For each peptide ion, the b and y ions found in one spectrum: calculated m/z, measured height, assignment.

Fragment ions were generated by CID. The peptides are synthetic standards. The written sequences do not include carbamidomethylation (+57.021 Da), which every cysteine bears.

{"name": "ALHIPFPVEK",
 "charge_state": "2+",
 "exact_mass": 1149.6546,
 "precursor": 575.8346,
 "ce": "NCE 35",
 "peak_list": [[185.128,2,"b2"],[276.155,10,"y2"],[322.187,352,"b3"],[358.703,1,"y6++"],[375.224,2,"y3"],[388.726,4,"b7++"],[415.245,3,"y7++"],[435.271,315,"b4"],[438.261,3,"b8++"],[472.277,44,"y4"],[483.774,420,"y8++"],[502.782,5,"b9++"],[532.324,5,"b5"],[540.316,13,"y9++"],[619.345,12,"y5"],[679.393,20,"b6"],[716.398,999,"y6"],[776.445,1,"b7"],[829.482,216,"y7"],[875.514,22,"b8"],[966.541,23,"y8"],[1004.556,24,"b9"],[1079.625,1,"y9"]]}

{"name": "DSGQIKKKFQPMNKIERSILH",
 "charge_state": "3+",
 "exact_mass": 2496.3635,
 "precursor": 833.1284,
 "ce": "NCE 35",
 "peak_list": [[260.088,4,"b3"],[269.161,23,"y2"],[313.193,4,"y5++"],[315.166,4,"b6++"],[379.214,3,"b7++"],[382.245,7,"y3"],[388.146,55,"b4"],[434.256,5,"y7++"],[443.261,26,"b8++"],[469.277,11,"y4"],[498.303,23,"y8++"],[501.230,44,"b5"],[516.795,10,"b9++"],[555.325,18,"y9++"],[580.825,41,"b10++"],[620.845,10,"y10++"],[625.378,73,"y5"],[629.325,184,"b6"],[629.351,184,"b11++"],[669.372,189,"y11++"],[694.871,41,"b12++"],[733.401,12,"y12++"],[751.893,45,"b13++"],[754.421,92,"y6"],[757.420,84,"b7"],[806.935,138,"y13++"],[867.505,165,"y7"],[870.983,157,"y14++"],[872.482,68,"b15++"],[885.515,39,"b8"],[935.030,223,"y15++"],[937.004,70,"b16++"],[995.600,59,"y8"],[999.078,269,"y16++"],[1015.054,83,"b17++"],[1032.584,21,"b9"],[1055.620,110,"y17++"],[1058.570,35,"b18++"],[1109.643,85,"y9"],[1115.112,325,"b19++"],[1119.649,11,"y18++"],[1148.160,15,"y19++"],[1160.642,84,"b10"],[1171.654,999,"b20++"],[1191.676,1,"y20++"],[1240.683,13,"y10"],[1257.695,2,"b11"],[1337.736,75,"y11"],[1388.735,8,"b12"],[1465.794,4,"y12"],[1502.778,3,"b13"],[1612.863,3,"y13"],[1873.000,1,"b16"]]}

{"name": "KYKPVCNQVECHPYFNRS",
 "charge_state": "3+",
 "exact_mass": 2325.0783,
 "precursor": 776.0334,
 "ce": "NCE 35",
 "peak_list": [[259.160,4,"b4++"],[262.135,15,"y4++"],[262.151,15,"y2"],[292.166,197,"b2"],[376.194,41,"y3"],[392.193,74,"y6++"],[420.261,177,"b3"],[460.722,59,"y7++"],[509.761,27,"b8++"],[517.313,14,"b4"],[523.262,123,"y4"],[540.738,172,"y8++"],[559.295,34,"b9++"],[605.259,51,"y9++"],[616.382,37,"b5"],[623.816,24,"b10++"],[654.793,57,"y10++"],[686.326,121,"y5"],[703.831,29,"b11++"],[718.822,48,"y11++"],[776.412,1,"b6"],[783.378,999,"y6"],[820.887,21,"b13++"],[855.859,252,"y13++"],[890.455,17,"b7"],[902.419,93,"b14++"],[905.393,98,"y14++"],[920.437,158,"y7"],[1017.967,443,"y16++"],[1018.514,443,"b8"],[1032.975,20,"b16++"],[1080.468,142,"y8"],[1117.582,39,"b9"],[1209.511,124,"y9"],[1246.625,94,"b10"],[1308.579,41,"y10"],[1406.656,31,"b11"],[1436.638,7,"y11"],[1543.714,16,"b12"],[1550.681,12,"y12"],[1710.711,3,"y13"],[1809.780,1,"y14"]]}

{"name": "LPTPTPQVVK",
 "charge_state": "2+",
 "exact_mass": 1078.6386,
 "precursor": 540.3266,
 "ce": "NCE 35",
 "peak_list": [[211.144,110,"b2"],[246.181,20,"y2"],[285.684,8,"y5++"],[312.192,220,"b3"],[336.208,21,"y6++"],[345.250,16,"y3"],[384.734,144,"y7++"],[409.245,6,"b4"],[435.258,447,"y8++"],[473.308,3,"y4"],[483.785,726,"y9++"],[510.292,19,"b5"],[570.361,76,"y5"],[607.345,4,"b6"],[671.409,64,"y6"],[735.404,21,"b7"],[768.461,999,"y7"],[834.472,60,"b8"],[869.509,406,"y8"],[933.540,89,"b9"],[966.562,36,"y9"]]}

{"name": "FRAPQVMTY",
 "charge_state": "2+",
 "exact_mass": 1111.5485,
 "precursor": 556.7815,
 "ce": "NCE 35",
 "peak_list": [[182.081,125,"y1"],[283.129,295,"y2"],[304.177,57,"b2"],[350.200,11,"b6++"],[375.214,48,"b3"],[414.169,146,"y3"],[415.721,95,"b7++"],[466.245,999,"b8++"],[472.267,7,"b4"],[513.238,44,"y4"],[600.325,111,"b5"],[641.296,5,"y5"],[699.394,301,"b6"],[738.349,25,"y6"],[809.386,84,"y7"],[830.434,495,"b7"],[931.482,287,"b8"],[965.487,1,"y8"]]}

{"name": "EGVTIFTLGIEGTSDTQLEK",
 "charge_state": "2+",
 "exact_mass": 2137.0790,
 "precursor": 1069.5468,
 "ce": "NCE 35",
 "peak_list": [[387.187,11,"b4"],[389.239,32,"y3"],[500.271,40,"b5"],[517.298,31,"y4"],[618.346,83,"y5"],[639.315,1,"y12++"],[647.340,42,"b6"],[733.373,113,"y6"],[746.380,11,"y14++"],[748.388,28,"b7"],[819.915,20,"y15++"],[820.405,268,"y7"],[861.472,102,"b8"],[876.457,23,"y16++"],[918.493,120,"b9"],[921.452,259,"y8"],[976.515,1,"y18++"],[978.474,819,"y9"],[1005.026,25,"y19++"],[1031.577,152,"b10"],[1107.516,691,"y10"],[1160.620,227,"b11"],[1217.641,39,"b12"],[1220.600,194,"y11"],[1277.622,999,"y12"],[1318.689,75,"b13"],[1390.706,210,"y13"],[1405.721,23,"b14"],[1491.754,260,"y14"],[1520.748,51,"b15"],[1621.796,54,"b16"],[1638.822,293,"y15"],[1749.854,36,"b17"],[1751.906,29,"y16"],[1852.954,4,"y17"],[1862.938,41,"b18"],[1991.981,37,"b19"]]}

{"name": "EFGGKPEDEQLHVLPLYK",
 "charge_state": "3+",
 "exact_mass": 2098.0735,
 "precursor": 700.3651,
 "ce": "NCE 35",
 "peak_list": [[212.134,2,"y3++"],[260.132,16,"b5++"],[260.660,16,"y4++"],[277.118,3,"b2"],[310.176,54,"y2"],[317.202,3,"y5++"],[334.140,11,"b3"],[373.179,188,"b7++"],[391.161,10,"b4"],[423.260,24,"y3"],[435.266,148,"y7++"],[491.808,63,"y8++"],[495.214,14,"b9++"],[519.256,31,"b5"],[520.313,198,"y4"],[559.243,36,"b10++"],[615.786,87,"b11++"],[616.309,37,"b6"],[620.358,399,"y10++"],[633.397,238,"y5"],[677.872,204,"y11++"],[732.465,230,"y6"],[733.849,132,"b13++"],[742.393,32,"y12++"],[745.352,14,"b7"],[790.391,65,"b14++"],[790.920,999,"y13++"],[838.918,48,"b15++"],[854.967,57,"y14++"],[860.378,145,"b8"],[869.524,266,"y7"],[883.478,41,"y15++"],[895.460,119,"b16++"],[911.989,346,"y16++"],[976.991,107,"b17++"],[982.608,53,"y8"],[985.523,28,"y17++"],[989.421,30,"b9"],[1110.667,14,"y9"],[1117.480,31,"b10"],[1230.564,41,"b11"],[1239.710,2,"y10"],[1354.737,3,"y11"],[1367.623,2,"b12"],[1466.691,7,"b13"],[1579.775,7,"b14"],[1580.832,14,"y13"]]}

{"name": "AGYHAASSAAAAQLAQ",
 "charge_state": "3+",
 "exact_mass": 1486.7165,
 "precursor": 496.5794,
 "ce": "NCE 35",
 "peak_list": [[147.076,73,"y1"],[215.098,4,"b4++"],[218.114,33,"y2"],[286.135,9,"b6++"],[329.651,12,"b7++"],[331.198,24,"y3"],[373.167,33,"b8++"],[408.685,93,"b9++"],[429.188,31,"b4"],[444.204,377,"b10++"],[459.256,111,"y4"],[479.723,445,"b11++"],[500.225,8,"b5"],[515.241,120,"b12++"],[530.293,153,"y5"],[571.262,29,"b6"],[579.270,137,"b13++"],[598.805,18,"y13++"],[601.330,130,"y6"],[635.812,351,"b14++"],[658.294,71,"b7"],[671.331,999,"b15++"],[672.367,372,"y7"],[680.336,24,"y14++"],[743.405,25,"y8"],[745.326,18,"b8"],[816.363,36,"b9"],[830.437,3,"y9"],[887.401,31,"b10"],[958.438,5,"b11"],[1029.475,2,"b12"],[1157.533,1,"b13"]]}

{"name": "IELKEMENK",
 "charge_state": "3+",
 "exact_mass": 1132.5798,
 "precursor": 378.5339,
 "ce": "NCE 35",
 "peak_list": [[131.081,1,"y2++"],[147.113,4,"y1"],[242.660,18,"b4++"],[243.134,154,"b2"],[261.123,46,"y4++"],[261.156,46,"y2"],[307.181,8,"b5++"],[325.644,2,"y5++"],[356.218,9,"b3"],[389.692,40,"y6++"],[390.198,40,"y3"],[437.223,13,"b7++"],[446.234,999,"y7++"],[484.313,5,"b4"],[494.244,6,"b8++"],[510.755,525,"y8++"],[521.239,16,"y4"],[613.356,5,"b5"],[650.281,40,"y5"],[744.396,2,"b6"],[778.376,4,"y6"],[873.439,2,"b7"],[891.460,1,"y7"]]}

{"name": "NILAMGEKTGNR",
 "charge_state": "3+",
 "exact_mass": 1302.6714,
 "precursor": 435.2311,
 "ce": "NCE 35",
 "peak_list": [[175.119,2,"y1"],[224.119,1,"y4++"],[228.134,79,"b2"],[288.167,2,"y5++"],[289.162,1,"y2"],[341.218,15,"b3"],[346.183,3,"y3"],[381.199,13,"y7++"],[412.255,7,"b4"],[429.231,48,"b8++"],[446.719,18,"y8++"],[447.231,18,"y4"],[479.755,1,"b9++"],[482.237,90,"y9++"],[508.266,1,"b10++"],[538.779,999,"y10++"],[543.296,2,"b5"],[565.287,1,"b11++"],[575.326,1,"y5"],[595.322,15,"y11++"],[600.317,68,"b6"],[704.369,1,"y6"],[729.360,1,"b7"],[761.390,1,"y7"],[857.455,1,"b8"]]}

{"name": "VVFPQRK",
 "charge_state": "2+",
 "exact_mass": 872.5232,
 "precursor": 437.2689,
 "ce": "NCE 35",
 "peak_list": [[147.113,8,"y1"],[199.144,208,"b2"],[264.666,64,"y4++"],[303.214,15,"y2"],[338.200,999,"y5++"],[346.213,64,"b3"],[364.216,4,"b6++"],[387.735,99,"y6++"],[431.272,19,"y3"],[443.265,1,"b4"],[528.325,605,"y4"],[571.324,2,"b5"],[675.394,467,"y5"],[727.425,20,"b6"],[774.462,12,"y6"]]}

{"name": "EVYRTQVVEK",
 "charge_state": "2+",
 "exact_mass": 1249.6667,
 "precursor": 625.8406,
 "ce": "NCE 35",
 "peak_list": [[229.118,36,"b2"],[276.155,198,"y2"],[301.679,1,"y5++"],[325.169,1,"b5++"],[352.203,1,"y6++"],[375.224,224,"y3"],[389.198,22,"b6++"],[392.182,2,"b3"],[430.253,62,"y7++"],[438.732,76,"b7++"],[474.292,106,"y4"],[488.267,24,"b8++"],[511.785,143,"y8++"],[548.283,77,"b4"],[552.788,19,"b9++"],[561.319,350,"y9++"],[602.351,34,"y5"],[649.330,43,"b5"],[703.398,108,"y6"],[777.389,213,"b6"],[859.500,103,"y7"],[876.457,627,"b7"],[975.526,999,"b8"],[1022.563,85,"y8"],[1104.568,617,"b9"],[1121.631,18,"y9"]]}